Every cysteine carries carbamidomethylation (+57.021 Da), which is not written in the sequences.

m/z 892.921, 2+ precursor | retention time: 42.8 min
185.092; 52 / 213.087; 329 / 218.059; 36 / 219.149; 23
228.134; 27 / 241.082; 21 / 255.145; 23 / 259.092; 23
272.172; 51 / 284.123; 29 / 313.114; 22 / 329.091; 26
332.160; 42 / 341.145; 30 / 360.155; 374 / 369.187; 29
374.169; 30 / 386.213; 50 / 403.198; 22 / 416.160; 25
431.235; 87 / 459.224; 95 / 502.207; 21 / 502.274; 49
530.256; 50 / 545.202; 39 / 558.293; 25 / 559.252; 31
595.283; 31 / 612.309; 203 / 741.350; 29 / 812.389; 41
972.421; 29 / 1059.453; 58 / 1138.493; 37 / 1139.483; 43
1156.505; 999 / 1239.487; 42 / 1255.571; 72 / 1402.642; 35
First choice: VAPDFVPSCAEPENPR
Match probability: 0.99
Other possibilities: n/a
Modified residues: only the fixed ones
Bonds covered: 10 of 15
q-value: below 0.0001
Protein's organism: Leishmania mexicana
Precursor neutral mass: 1783.827 Da
Residues whose order the peaks leave open: V1-D4, P12-E13, P15-R16
Assignments: y2 272.172, y3 386.213, y5 612.309, y6 741.350, y7 812.389, y8 972.421, y9 1059.453, y10 1156.505, y11 1255.571, y12 1402.642, b5 530.256, y2-17 255.145, y3-17 369.187, y5-17 595.283, y10-18 1138.493, y10-17 1139.483, internal PS 185.092, internal PD 213.087, internal APD 284.123, internal PEN 341.145, internal PDF 360.155, internal PSCA 416.160, internal PDFV 459.224, internal PSCAE 545.202

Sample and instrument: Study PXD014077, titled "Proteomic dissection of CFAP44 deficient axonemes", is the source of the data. Organism: Leishmania mexicana MHOM/GT/2001/U1103. Sample conditions: strain: MHOM/GT/2001/U1103 Cas9 T7; material: flagellar skeletons (axonemes) of promastigotes; genotype: parental (Cas9 T7); extract: detergent- and salt-insoluble flagellar skeleton fraction. The proteins underwent trypsin digestion. Mass spectrometer: Q Exactive. Fragmentation method: HCD.